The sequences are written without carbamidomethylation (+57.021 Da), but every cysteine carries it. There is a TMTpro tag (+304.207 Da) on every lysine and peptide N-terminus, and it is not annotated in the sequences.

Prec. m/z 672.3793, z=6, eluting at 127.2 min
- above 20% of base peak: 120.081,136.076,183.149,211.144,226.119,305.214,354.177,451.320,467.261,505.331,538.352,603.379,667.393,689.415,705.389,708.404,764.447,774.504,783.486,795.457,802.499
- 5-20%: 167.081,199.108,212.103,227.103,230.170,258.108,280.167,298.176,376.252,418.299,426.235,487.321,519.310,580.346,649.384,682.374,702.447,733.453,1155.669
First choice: SLPSLPQQLIQPLTTYVSGGVQEVPLSQPESK (0.90)
Modified residues: only the fixed ones
Elemental formula: C169[13C]14H300N40[15N]4O56
Theoretical neutral mass: 4028.2331 Da
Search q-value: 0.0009
Protein: Collagen alpha-3(VI) chain (Col6a3, E9PWQ3)
Position in protein: 803-834
Organism: Mus musculus
Measured neutral mass: 4028.232 Da
Order taken from the database: S1-L2, P3-S4, P6-Q8, L9-Q28
Peaks accounted for:
764.447 → y4
802.499 → b5
505.331 → b2
538.352 → y2
689.415 → b4
451.320 → y1
354.177 → internal-PQQ
183.149 → internal-LP-CO
667.393 → y3
136.076 → imm. Y
226.119 → internal-PQ
467.261 → internal-LPQQ
708.404 → internal-PQQLIQ
211.144 → internal-LP
305.214 → whole tag
774.504 → a5
298.176 → internal-LPS
580.346 → internal-PQQLI
280.167 → internal-LPS-H2O
227.103 → internal-PE
258.108 → internal-QE
199.108 → internal-PE-CO
487.321 → b2-H2O
1155.669 → b8
426.235 → internal-SLPQ
649.384 → y3-H2O

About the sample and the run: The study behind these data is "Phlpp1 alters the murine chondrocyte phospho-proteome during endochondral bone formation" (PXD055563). The sample was taken from Mus musculus. Recorded for this sample: material: chondrocytes; extract: total protein (unenriched); fraction: 06. For digestion, trypsin was used. Note that the instrument was Orbitrap Fusion Lumos.